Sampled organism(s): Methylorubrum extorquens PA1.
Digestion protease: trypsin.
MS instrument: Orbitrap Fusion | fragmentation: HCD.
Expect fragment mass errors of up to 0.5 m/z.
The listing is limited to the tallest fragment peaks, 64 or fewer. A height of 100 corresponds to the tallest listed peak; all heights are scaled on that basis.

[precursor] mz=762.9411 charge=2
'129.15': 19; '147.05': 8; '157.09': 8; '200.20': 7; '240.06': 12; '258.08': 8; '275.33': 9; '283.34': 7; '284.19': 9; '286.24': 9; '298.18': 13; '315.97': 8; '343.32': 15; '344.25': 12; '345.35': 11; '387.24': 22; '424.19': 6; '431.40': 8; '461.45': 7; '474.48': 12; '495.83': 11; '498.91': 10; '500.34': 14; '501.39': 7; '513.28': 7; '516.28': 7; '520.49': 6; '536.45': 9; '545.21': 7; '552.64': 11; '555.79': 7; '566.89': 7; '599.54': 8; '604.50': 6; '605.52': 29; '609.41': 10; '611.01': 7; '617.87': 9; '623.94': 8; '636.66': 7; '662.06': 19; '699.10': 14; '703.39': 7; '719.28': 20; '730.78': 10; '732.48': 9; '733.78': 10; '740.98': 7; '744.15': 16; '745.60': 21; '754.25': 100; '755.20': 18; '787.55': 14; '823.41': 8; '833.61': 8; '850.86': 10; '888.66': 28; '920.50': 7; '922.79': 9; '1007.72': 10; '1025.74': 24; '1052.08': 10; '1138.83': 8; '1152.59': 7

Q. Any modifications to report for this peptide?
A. No.

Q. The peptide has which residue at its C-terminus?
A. Lysine, written K.

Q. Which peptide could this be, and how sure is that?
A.
1) TTLALHTIAEAQKK	secure

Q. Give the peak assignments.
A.
754.25 → p-18(2+)
605.52 → y11(2+)
888.66 → y8
1025.74 → y9
387.24 → b4
662.06 → y12(2+)
129.15 → y1-18
787.55 → y7
500.34 → b5
298.18 → b3-18
474.48 → y4
609.41 → a6
1007.72 → y9-18
922.79 → b9
275.33 → y2
833.61 → b8-18
1138.83 → y10
147.05 → y1

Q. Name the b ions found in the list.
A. b4, b5 and b9.

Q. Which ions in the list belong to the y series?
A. y1, y2, y4, y7, y8, y9, y10, y11 and y12.

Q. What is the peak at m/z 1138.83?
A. The peak at m/z 1138.83 comes from y10, that is, the last 10 residues (LHTIAEAQKK), charge 1+.

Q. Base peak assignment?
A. The ion at m/z 754.25 is p-18(2+), corresponding to the whole peptide after loss of water.